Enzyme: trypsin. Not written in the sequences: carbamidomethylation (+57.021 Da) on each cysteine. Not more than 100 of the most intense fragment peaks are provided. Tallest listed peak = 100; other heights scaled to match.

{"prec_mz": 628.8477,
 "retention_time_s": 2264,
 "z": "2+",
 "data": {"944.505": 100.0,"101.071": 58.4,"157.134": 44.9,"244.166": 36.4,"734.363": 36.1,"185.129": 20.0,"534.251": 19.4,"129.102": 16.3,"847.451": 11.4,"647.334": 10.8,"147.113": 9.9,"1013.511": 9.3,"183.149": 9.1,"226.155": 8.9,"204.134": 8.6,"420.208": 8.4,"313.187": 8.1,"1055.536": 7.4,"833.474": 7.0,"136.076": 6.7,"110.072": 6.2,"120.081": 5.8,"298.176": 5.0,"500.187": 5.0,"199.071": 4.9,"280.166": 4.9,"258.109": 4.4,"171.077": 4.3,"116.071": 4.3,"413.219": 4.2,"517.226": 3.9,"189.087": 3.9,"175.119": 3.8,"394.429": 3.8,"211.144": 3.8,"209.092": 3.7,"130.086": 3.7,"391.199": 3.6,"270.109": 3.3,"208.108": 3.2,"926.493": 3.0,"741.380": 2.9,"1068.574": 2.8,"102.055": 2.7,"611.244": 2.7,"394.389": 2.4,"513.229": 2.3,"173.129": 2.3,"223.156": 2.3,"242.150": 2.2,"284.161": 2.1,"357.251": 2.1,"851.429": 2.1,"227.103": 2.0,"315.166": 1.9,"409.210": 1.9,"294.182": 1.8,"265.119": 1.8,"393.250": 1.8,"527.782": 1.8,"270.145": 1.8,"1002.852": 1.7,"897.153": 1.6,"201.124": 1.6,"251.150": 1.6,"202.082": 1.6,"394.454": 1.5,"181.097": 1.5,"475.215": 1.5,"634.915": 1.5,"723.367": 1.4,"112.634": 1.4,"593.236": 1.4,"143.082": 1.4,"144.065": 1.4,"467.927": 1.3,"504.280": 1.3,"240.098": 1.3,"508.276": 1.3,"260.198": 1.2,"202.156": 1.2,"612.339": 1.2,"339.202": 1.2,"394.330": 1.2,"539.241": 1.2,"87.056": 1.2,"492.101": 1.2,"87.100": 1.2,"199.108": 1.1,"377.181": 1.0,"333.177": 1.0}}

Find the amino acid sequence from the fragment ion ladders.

The precursor has m/z 628.8477 and charge 2+, which gives a neutral mass of 1255.681 Da.

y series, reading in from the C-terminus, initial value water plus a proton (19.018):
y1 147.113: +128.095 = K
y2 204.134: +57.021 = G
y3 333.177: +129.043 = E
y4 420.208: +87.031 = S
y5 534.251: +114.043 = N
y6 647.334: +113.083 = L/I
y7 734.363: +87.029 = S
y8 847.451: +113.088 = L/I
y9 944.505: +97.054 = P
Subtract the last y ion from the whole peptide (MH+): 312.18 = tentatively R + R

b ladder, read from the N-terminal end, beginning with a proton (1.007):
b2 185.129: +184.122 = a gap (could be A + L/I, in either order)
b3 313.187: +128.058 = Q

Partial sequence: (184.122 Da)QPLSLNSEGK. I and L are not distinguished.

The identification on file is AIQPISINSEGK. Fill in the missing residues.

AI accounts for the 184.122 gap (calc. 184.121).
Calculated mass 1255.677 Da; observed 1255.681 Da.

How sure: 0.99
Peaks accounted for: N immonium 87.056, Q immonium 101.071, E immonium 102.055, y1-H2O 129.102, y1-NH3 130.086, y1 147.113, a2 157.134, internal-IS-CO 173.129, internal-PI-CO 183.149, b2 185.129, internal-IS 201.124, internal-NS 202.082, y2 204.134, internal-PI 211.144, internal-IQ 242.150, internal-PIS-H2O 280.166, internal-PIS 298.176, b3 313.187, y3-H2O 315.166, y3 333.177, internal-IQP 339.202, y4 420.208, y5-NH3 517.226, y10-H2O++ 527.782, y5 534.251, internal-PISINS 612.339, y6 647.334, y7 734.363, y8 847.451, y9-H2O 926.493, y9 944.505, y10-NH3 1055.536